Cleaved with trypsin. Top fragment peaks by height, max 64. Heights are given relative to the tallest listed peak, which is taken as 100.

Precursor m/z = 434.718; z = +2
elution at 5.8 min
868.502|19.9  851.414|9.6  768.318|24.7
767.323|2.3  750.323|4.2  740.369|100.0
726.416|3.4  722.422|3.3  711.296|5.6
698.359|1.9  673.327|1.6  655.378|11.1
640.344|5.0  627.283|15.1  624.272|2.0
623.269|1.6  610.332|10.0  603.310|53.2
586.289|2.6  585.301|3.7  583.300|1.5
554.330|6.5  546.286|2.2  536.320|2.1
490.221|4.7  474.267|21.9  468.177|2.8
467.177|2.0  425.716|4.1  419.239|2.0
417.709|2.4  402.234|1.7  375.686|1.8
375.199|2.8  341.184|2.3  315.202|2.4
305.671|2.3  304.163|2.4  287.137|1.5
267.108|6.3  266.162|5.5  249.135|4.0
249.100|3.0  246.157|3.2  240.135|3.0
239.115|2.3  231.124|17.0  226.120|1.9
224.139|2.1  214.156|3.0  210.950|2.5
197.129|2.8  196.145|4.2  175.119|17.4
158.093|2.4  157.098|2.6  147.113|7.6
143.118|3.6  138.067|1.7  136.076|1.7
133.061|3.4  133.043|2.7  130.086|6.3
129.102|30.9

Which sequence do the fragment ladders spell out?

Neutral precursor mass: 867.421 Da, from m/z 434.718 at charge 2+.

y series, read from the C-terminus, beginning at water plus a proton (19.018):
y1 175.119: +156.101 = R
y2 246.157: +71.038 = A
y3 375.199: +129.042 = E
y4 490.221: +115.022 = D
y5 627.283: +137.062 = H
y6 740.369: +113.086 = L/I
Delta mass, final y ion to intact peptide (MH+): 128.06 = Q

The spectrum matches QLHDEAR, whose calculated mass is 867.420 Da. Caveat: nothing in these steps tells L from I.

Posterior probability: 90%
Annotation: 158.093 (y(1)-17) | 175.119 (y(1)) | 214.156 (a(2)) | 224.139 (b(2)-18) | 246.157 (y(2)) | 375.199 (y(3)) | 425.716 (p-18(2+)) | 490.221 (y(4)) | 623.269 (b(5)) | 627.283 (y(5)) | 740.369 (y(6))